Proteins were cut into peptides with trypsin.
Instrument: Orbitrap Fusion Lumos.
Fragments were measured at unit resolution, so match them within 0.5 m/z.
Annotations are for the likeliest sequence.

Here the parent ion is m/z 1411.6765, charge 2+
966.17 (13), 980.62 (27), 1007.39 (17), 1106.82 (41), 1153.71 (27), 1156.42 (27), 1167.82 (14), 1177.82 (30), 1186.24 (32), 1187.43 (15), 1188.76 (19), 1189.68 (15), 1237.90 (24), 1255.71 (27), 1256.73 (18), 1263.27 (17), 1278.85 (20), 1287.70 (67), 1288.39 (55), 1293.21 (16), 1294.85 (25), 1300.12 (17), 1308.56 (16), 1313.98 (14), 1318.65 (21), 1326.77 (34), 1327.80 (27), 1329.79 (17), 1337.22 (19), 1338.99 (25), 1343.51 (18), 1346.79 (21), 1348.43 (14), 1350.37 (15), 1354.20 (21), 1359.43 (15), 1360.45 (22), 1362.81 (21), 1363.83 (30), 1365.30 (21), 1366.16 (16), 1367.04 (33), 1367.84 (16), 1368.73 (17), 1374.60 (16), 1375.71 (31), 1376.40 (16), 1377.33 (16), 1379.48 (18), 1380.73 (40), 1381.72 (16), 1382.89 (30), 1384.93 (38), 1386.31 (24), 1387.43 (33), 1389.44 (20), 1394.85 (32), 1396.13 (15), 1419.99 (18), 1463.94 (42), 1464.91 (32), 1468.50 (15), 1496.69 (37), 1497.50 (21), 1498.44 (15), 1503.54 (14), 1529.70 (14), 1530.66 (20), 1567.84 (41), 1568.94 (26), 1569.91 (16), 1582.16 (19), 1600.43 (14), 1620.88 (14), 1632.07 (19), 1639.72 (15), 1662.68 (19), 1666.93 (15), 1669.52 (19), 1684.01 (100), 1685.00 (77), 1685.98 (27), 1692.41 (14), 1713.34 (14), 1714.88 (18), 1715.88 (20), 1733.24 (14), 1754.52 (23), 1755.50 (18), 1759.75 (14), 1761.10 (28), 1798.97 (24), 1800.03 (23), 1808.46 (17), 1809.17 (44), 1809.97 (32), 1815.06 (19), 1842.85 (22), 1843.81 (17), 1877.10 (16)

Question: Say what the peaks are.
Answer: 980.62 -> y8, 1255.71 -> y10 +FQ, 1326.77 -> y11 +A, 1463.94 -> y12 +H, 1684.01 -> y14 +GY, 1798.97 -> y15 +D, 1106.82 -> y19^2+, 1496.69 -> b13, 1567.84 -> b14 +A, 1714.88 -> b15 +F, 1842.85 -> b16 +Q, 1256.73 -> y10 isotope, 1327.80 -> y11 isotope, 1464.91 -> y12 isotope, 1497.50 -> b13 isotope, 1568.94 -> b14 isotope, 1685.00 -> y14 isotope, 1715.88 -> b15 isotope, 1800.03 -> y15 isotope, 1843.81 -> b16 isotope

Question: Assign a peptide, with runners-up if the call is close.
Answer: AYNYVGQEVDGYHAFQTLTQIYNK
Certainty: confident, 99%

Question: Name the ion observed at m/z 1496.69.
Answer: The peak at m/z 1496.69 comes from b13, that is, the first 13 residues (AYNYVGQEVDGYH), charge 1+.

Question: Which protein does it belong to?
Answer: UDP-glucose:glycoprotein glucosyltransferase 1 (Uggt1, Q9JLA3), residues 554 to 577 (other genes whose proteins hold it: 1).